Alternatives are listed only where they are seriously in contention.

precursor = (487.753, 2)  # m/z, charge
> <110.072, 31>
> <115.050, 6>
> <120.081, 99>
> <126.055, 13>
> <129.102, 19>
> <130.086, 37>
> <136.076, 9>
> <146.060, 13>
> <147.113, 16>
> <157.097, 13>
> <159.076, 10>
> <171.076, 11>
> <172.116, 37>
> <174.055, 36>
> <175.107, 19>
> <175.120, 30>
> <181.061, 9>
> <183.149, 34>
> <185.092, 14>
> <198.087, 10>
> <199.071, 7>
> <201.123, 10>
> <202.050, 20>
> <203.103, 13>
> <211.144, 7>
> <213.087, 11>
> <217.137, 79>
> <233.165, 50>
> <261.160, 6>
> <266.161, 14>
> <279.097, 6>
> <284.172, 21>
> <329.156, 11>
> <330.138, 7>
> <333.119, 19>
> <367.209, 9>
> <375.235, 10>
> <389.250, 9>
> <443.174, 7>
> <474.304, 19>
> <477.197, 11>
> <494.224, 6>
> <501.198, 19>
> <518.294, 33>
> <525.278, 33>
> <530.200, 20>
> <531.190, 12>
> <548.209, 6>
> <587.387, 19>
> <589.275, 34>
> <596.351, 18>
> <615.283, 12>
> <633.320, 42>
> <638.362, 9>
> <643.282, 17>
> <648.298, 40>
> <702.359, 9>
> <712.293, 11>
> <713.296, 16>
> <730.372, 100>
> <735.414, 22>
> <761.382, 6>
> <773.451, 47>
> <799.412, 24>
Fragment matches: {"175.120": "y1", "389.250": "y3", "518.294": "y4", "633.320": "y5", "730.372": "y6", "217.137": "a2", "443.174": "PDET internal"}
Ranking:
1. MIPDETLR (prob. 0.99)
Mods: none; Molecular formula: C41H71N11O14S; Calculated mass: 973.4903 Da; Matched intensity: 22%; Bonds covered: 5 of 7; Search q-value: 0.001; Observed mass: 973.491 Da; Order not shown by the fragments: M1-I2, T6-L7

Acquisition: Species listed for the study: Spodoptera frugiperda and Trichoplusia ni. Experimental condition: strain: Sf21; material: cells; extract: tryptic peptides, high pH reversed-phase prefractionated; method: MaxQuant Andromeda peak list, HCD FTMS. The enzyme used for digestion was trypsin. Fragment m/z values are singly charged equivalents where a charge could be assigned, and as recorded otherwise.